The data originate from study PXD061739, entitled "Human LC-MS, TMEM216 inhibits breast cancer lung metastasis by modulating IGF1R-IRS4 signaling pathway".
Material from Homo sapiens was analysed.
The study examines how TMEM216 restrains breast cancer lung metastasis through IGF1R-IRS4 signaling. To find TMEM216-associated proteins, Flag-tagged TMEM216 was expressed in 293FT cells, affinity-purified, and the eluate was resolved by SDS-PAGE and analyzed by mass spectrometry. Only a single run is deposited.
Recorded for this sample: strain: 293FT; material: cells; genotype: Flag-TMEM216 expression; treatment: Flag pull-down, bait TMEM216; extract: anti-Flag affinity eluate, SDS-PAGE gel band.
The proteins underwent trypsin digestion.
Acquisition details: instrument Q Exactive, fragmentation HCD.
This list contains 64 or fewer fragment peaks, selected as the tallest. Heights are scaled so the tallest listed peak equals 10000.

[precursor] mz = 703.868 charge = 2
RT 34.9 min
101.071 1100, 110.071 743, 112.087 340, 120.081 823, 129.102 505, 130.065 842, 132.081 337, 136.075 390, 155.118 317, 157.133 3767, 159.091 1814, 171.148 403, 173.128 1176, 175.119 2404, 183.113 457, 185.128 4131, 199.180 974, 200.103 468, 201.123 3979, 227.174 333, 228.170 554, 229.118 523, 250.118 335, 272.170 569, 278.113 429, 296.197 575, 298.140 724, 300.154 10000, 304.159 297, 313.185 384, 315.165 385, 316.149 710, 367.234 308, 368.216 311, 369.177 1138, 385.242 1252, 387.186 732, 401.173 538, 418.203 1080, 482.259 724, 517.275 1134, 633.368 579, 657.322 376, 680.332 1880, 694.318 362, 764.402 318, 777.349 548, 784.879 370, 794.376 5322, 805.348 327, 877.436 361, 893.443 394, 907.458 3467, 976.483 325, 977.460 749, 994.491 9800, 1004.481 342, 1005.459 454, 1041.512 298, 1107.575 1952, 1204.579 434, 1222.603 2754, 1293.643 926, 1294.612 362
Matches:
1) LADISINYVNER	99%
Modifications: none
Molecular formula: C61H99N17O21
Theoretical neutral mass: 1405.7201 Da
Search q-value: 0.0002
Protein's organism: Homo sapiens
Measured neutral mass: 1405.721 Da
Residues the ladder does not order: none
Interpreted peaks: 112.087 imm. R-NH3, 136.075 imm. Y, 157.133 a2, 173.128 int. IS-CO, 175.119 y1, 183.113 int. IS-H2O, 185.128 b2, 201.123 int. IS, 229.118 int. DI, 250.118 int. NY-CO, 278.113 int. NY, 298.140 int. DIS-H2O, 300.154 b3, 304.159 y2, 315.165 int. SIN, 316.149 int. DIS, 387.186 int. ADIS, 401.173 y3-NH3, 418.203 y3, 482.259 b5-H2O, 517.275 y4, 680.332 y5, 777.349 y6-NH3, 794.376 y6, 907.458 y7, 976.483 y8-H2O, 977.460 y8-NH3, 994.491 y8, 1107.575 y9, 1222.603 y10, 1293.643 y11